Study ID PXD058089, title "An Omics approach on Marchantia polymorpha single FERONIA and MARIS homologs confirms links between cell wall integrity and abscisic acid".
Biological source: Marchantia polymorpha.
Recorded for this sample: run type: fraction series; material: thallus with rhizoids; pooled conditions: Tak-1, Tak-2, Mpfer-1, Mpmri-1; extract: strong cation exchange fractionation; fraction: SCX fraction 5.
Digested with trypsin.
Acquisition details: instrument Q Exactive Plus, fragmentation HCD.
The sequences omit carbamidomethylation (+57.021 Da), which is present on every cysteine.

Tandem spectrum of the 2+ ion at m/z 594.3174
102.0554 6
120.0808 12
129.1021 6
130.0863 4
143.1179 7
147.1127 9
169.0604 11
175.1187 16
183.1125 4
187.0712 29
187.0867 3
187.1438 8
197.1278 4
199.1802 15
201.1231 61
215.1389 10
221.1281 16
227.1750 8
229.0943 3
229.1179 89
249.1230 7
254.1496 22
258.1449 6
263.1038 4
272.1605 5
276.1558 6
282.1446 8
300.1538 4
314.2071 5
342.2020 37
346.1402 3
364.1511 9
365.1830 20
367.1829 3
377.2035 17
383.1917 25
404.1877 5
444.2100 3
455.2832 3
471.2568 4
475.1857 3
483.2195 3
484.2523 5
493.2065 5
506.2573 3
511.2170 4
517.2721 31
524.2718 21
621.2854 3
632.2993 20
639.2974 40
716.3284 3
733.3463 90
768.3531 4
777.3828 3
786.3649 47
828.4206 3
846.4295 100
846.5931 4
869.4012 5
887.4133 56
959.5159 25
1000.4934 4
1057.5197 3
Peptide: DLIITDLNDR (99%)
Matched intensity: 54%
Peak assignments: {"y7": 846.4295, "y6": 733.3463, "b2": 229.1179, "a2": 201.1231, "b3": 342.2020, "y4": 517.2721, "y8": 959.5159, "y5": 632.2993, "y1": 175.1187, "int LI-CO": 199.1802, "int IT": 215.1389, "int IT-CO": 187.1438, "int LI": 227.1750, "y3": 404.1877, "a3": 314.2071, "y8-H2O 2+": 471.2568, "int IT-H2O": 197.1278, "int TDLN": 444.2100, "y7-H2O": 828.4206, "b4": 455.2832}
Likely co-fragmented peptide: EGITFDFTEK, 2+, precursor 593.79. Ions: y1 147.1127, b2 187.0712, y2 276.1558, b3 300.1538, y3 377.2035, y4 524.2718, y5 639.2974, y6 786.3649, y7 887.4133, y8 1000.4934, y9 1057.5197